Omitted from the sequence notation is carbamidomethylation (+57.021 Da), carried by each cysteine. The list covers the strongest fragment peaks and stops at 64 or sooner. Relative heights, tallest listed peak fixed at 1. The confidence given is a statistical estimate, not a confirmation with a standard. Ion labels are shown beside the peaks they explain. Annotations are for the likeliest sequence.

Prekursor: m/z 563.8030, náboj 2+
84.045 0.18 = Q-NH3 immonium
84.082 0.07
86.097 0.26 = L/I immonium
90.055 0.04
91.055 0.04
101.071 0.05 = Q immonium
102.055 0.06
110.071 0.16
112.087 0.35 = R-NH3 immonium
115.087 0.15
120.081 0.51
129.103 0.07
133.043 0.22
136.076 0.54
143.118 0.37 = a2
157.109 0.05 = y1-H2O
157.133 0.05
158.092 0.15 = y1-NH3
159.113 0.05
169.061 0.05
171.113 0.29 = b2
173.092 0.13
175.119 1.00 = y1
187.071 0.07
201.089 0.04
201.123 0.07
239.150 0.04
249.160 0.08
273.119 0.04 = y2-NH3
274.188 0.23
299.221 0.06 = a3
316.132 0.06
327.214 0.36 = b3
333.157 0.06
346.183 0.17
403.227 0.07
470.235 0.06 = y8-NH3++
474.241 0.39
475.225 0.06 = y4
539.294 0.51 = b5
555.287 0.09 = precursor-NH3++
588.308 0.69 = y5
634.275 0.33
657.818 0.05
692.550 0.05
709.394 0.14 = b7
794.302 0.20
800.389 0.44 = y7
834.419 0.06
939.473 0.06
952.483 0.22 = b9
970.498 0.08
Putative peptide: AVRPDLGQDR, 99%
Elemental formula: C46H79N17O16
Monoisotopic mass: 1125.5891 Da
Share of listed intensity explained: 56%
Bonds covered: 6 of 9
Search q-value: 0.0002
Protein: Lipoprotein (MXAN_2563, Q1D991)
Probably mixed in: EGFCCGAGGGR/2 at m/z 564.22, with b2 187.071, y4 346.183, y6 474.241, y7 634.275, y8 794.302

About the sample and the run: Biological source: Myxococcus xanthus DK 1622. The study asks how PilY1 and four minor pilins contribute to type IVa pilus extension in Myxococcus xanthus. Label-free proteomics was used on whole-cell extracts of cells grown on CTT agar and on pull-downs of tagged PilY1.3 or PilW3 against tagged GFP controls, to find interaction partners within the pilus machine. Recorded for this sample: strain: DK1622 derivative. Digestion was done with trypsin. The mass spectrometer was Q Exactive.